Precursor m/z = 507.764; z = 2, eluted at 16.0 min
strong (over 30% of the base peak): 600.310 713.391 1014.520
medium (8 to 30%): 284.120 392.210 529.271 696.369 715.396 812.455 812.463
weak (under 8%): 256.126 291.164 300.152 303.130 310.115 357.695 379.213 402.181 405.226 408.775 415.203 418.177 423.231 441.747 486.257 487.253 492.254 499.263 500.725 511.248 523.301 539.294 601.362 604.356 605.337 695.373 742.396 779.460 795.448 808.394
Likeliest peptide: DSVLAHTSGK
Probability correct: 0.99
Mods: none; Elemental formula: C42H71N13O16; Monoisotopic mass: 1013.5142 Da; Matched intensity: 66%; Backbone bonds with an ion: 6 of 9; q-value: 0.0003; Protein match: Aerobic-type carbon monoxide dehydrogenase, large subunit CoxL (CCNA_00021, A0A0H3C4A2); Residues: 161-170; Precursor neutral mass: 1013.513 Da
Peak assignments:
| m/z | ion |
|---|---|
| 1014.520 | precursor |
| 713.391 | y7 |
| 600.310 | y6 |
| 284.120 | b3-H2O |
| 812.463 | y8 |
| 529.271 | y5 |
| 696.369 | y7-NH3 |
| 392.210 | y4 |
| 795.448 | y8-NH3 |
| 291.164 | y3 |
| 695.373 | y7-H2O |
| 423.231 | int. LAHT |
| 486.257 | b5 |

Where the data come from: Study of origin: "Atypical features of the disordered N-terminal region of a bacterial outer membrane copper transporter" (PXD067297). The biological source of the sample is Caulobacter vibrioides NA1000. Sample details: strain: NA1000; medium: PYE. Peptides were generated by digestion with trypsin. Instrument | timsTOF Pro.